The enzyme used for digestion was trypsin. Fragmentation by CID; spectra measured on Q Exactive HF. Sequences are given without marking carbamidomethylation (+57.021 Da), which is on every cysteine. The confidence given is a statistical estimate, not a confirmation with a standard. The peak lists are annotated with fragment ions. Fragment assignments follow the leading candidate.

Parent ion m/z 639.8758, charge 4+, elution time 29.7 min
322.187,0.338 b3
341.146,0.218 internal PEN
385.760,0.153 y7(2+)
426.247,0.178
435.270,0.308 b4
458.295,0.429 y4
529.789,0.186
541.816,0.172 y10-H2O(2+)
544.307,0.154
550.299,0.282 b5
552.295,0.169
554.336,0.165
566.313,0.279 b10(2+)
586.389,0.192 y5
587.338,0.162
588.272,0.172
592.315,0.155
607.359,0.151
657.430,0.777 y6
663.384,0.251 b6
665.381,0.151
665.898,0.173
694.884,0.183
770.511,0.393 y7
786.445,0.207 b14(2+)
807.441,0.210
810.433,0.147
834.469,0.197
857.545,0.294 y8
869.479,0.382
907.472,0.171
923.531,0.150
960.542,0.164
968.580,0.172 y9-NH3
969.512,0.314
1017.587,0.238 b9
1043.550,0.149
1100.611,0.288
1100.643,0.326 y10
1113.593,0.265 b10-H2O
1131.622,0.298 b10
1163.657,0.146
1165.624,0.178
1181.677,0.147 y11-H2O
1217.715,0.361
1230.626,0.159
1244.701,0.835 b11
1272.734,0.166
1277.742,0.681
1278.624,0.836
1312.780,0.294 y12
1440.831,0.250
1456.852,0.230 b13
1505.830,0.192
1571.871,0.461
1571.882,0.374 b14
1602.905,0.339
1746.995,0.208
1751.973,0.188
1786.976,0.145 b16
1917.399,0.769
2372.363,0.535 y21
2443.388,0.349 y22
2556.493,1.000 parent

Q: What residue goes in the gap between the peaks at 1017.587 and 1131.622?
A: The residue matching the gap of 114.035 is asparagine (N), residue mass 114.043.

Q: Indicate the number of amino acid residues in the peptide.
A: Length: 23 residues.

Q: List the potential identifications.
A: IAHLDLKPENILVDQSLAKPTIK
Confidence: very high

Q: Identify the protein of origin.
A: Triple functional domain protein (Trio, Q0KL02), residues 2914 to 2936.

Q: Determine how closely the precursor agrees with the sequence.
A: m/z (calc) = 639.8744; error = +2.1 ppm.